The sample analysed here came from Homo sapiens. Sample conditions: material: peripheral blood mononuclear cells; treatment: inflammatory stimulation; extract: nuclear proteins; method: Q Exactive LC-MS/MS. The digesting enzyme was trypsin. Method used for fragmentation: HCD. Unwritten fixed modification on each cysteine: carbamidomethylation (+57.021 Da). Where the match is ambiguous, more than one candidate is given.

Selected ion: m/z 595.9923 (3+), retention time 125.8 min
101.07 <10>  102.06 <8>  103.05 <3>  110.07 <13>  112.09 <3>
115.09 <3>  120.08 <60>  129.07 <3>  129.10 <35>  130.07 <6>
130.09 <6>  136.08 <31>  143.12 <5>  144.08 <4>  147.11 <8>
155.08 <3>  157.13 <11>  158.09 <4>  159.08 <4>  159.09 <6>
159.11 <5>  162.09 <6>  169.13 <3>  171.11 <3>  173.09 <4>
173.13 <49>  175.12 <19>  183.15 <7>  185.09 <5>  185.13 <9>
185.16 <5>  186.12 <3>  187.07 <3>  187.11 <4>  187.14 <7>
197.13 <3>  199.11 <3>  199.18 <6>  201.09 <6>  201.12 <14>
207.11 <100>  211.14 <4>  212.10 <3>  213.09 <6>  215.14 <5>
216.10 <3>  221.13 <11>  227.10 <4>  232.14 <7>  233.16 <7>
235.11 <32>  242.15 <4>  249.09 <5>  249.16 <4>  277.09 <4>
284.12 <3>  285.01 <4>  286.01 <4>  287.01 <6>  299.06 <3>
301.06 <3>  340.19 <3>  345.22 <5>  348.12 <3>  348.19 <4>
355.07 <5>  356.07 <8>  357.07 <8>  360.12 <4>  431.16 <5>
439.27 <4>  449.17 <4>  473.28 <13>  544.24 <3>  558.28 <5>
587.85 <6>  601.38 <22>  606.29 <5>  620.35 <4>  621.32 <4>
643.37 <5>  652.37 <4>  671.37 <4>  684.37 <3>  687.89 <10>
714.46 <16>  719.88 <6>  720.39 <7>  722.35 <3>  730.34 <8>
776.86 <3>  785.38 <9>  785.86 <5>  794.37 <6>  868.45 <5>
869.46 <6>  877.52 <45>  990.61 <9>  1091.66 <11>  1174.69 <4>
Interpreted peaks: 101.07: Q immonium | 102.06: E immonium | 112.09: R-NH3 immonium | 120.08: F immonium | 136.08: Y immonium | 143.12: int. LG-CO | 157.13: int. IA-CO | 158.09: y1-NH3 | 171.11: int. LG | 173.09: int. AE-CO | 175.12: y1 | 185.13: int. IA | 187.14: int. TI-CO | 197.13: int. TI-H2O | 201.09: int. AE | 207.11: a2 | 215.14: int. TI | 232.14: y2 | 235.11: b2 | 242.15: int. QL | 249.09: int. M(+15.99)T | 277.09: int. EM(+15.99) | 345.22: y3 | 348.12: int. AEM(+15.99) | 348.19: b3 | 439.27: y7++ | 449.17: int. AEM(+15.99)T | 473.28: y4 | 601.38: y5 | 652.37: y11-CH4SO++ | 684.37: y11++ | 687.89: y12-CH4SO++ | 714.46: y6 | 719.88: y12++ | 877.52: y7 | 990.61: y8 | 1091.66: y9
Best candidate: SFIAEM(+15.99)TIYIKQLGR
Probability correct: 99%
Elemental formula: C81H132N20O23S | Calculated mass: 1784.9495 Da | Source protein: ATP-dependent RNA helicase A (DHX9, Q08211) | Location: 210-224 | Taxon: Homo sapiens | Observed mass: 1784.955 Da | Residues the ladder does not order: S1-F2, E5-M6